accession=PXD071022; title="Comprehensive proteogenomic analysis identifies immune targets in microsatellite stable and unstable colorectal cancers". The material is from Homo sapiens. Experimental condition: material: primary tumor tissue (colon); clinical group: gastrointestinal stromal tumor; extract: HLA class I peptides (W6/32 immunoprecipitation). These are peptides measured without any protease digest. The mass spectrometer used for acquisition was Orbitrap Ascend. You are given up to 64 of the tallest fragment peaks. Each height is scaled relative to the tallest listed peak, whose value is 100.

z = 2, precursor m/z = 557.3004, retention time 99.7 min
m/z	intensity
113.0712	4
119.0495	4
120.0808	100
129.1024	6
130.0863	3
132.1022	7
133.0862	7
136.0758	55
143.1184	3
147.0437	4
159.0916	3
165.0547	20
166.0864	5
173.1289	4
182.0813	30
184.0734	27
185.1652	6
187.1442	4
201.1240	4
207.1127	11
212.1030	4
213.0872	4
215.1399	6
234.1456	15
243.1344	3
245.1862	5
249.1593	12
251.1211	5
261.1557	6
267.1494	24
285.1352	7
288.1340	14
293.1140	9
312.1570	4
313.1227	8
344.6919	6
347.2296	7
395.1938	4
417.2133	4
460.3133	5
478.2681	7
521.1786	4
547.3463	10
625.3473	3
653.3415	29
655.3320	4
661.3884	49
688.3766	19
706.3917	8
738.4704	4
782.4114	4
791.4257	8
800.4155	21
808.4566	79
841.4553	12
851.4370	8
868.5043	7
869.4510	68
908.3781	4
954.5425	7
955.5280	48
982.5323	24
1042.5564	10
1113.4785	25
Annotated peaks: imm F at 120.08, y1-H2O at 129.10, y1-NH3 at 130.09, y2 at 234.15, b3-H2O at 288.13, y3 at 347.23, y4 at 460.31, y8²⁺ at 478.27, y5 at 547.35, y6 at 661.39, y7-NH3 at 791.43, y7 at 808.46, y8 at 955.53, y9 at 1042.56
Potential peptides:
1. ASFFNSLLSK | high
PTMs: none | Formula: C52H80N12O15 | Calculated mass: 1112.5866 Da | Mass error: -0.3 ppm | Bonds covered: 8 of 9 | Observed mass: 1112.586 Da | Residues the ladder does not order: S9-K10